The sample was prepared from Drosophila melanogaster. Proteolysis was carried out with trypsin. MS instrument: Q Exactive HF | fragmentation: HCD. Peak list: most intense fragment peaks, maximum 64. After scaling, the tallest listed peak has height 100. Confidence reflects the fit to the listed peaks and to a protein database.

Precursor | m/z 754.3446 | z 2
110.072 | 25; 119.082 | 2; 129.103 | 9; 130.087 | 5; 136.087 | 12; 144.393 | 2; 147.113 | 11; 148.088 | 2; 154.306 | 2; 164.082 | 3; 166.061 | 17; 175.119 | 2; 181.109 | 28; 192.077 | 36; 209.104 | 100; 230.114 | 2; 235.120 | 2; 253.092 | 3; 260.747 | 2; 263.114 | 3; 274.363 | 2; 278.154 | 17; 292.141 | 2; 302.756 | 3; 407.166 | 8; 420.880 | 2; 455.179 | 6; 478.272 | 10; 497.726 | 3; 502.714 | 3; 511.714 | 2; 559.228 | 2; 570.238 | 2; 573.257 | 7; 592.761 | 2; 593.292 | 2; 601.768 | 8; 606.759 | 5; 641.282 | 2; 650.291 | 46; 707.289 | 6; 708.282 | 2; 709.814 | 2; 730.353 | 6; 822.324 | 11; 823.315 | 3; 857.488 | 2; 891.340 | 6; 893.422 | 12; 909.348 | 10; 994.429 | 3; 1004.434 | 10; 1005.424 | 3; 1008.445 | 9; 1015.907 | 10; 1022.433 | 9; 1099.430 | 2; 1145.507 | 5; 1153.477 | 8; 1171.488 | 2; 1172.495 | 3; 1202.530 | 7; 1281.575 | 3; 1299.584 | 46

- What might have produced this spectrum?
  1. AHPGHDYHDSIMK (prob. 99%)

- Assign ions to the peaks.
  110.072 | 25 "imm(H)"; 119.082 | 2 "n/a"; 129.103 | 9 "y1-H2O+"; 130.087 | 5 "y1-NH3+"; 136.087 | 12 "n/a"; 144.393 | 2 "n/a"; 147.113 | 11 "y1+"; 148.088 | 2 "n/a"; 154.306 | 2 "n/a"; 164.082 | 3 "n/a"; 166.061 | 17 "n/a"; 175.119 | 2 "n/a"; 181.109 | 28 "a2+"; 192.077 | 36 "n/a"; 209.104 | 100 "b2+"; 230.114 | 2 "n/a"; 235.120 | 2 "int. HP"; 253.092 | 3 "int. HD"; 260.747 | 2 "n/a"; 263.114 | 3 "n/a"; 274.363 | 2 "n/a"; 278.154 | 17 "y2+"; 292.141 | 2 "int. HPG"; 302.756 | 3 "n/a"; 407.166 | 8 "int. PGHD"; 420.880 | 2 "n/a"; 455.179 | 6 "n/a"; 478.272 | 10 "y4+"; 497.726 | 3 "n/a"; 502.714 | 3 "n/a"; 511.714 | 2 "n/a"; 559.228 | 2 "b10++"; 570.238 | 2 "n/a"; 573.257 | 7 "y9++"; 592.761 | 2 "y10-H2O++"; 593.292 | 2 "y5+"; 601.768 | 8 "y10++"; 606.759 | 5 "b11-H2O++"; 641.282 | 2 "y11-H2O++"; 650.291 | 46 "y11++"; 707.289 | 6 "int. PGHDYH"; 708.282 | 2 "n/a"; 709.814 | 2 "y12-H2O++"; 730.353 | 6 "y6+"; 822.324 | 11 "n/a"; 823.315 | 3 "n/a"; 857.488 | 2 "n/a"; 891.340 | 6 "n/a"; 893.422 | 12 "y7+"; 909.348 | 10 "n/a"; 994.429 | 3 "n/a"; 1004.434 | 10 "n/a"; 1005.424 | 3 "n/a"; 1008.445 | 9 "y8+"; 1015.907 | 10 "n/a"; 1022.433 | 9 "n/a"; 1099.430 | 2 "b10-H2O+"; 1145.507 | 5 "y9+"; 1153.477 | 8 "n/a"; 1171.488 | 2 "n/a"; 1172.495 | 3 "n/a"; 1202.530 | 7 "y10+"; 1281.575 | 3 "y11-H2O+"; 1299.584 | 46 "y11+"

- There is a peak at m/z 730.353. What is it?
  m/z 730.353 is due to y6+, that is, the last 6 residues (HDSIMK), charge 1+.

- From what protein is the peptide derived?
  Z band alternatively spliced PDZ-motif protein 66, isoform E (Zasp66, Q8IQB4), residues 253 to 265 (shared; other genes: 1).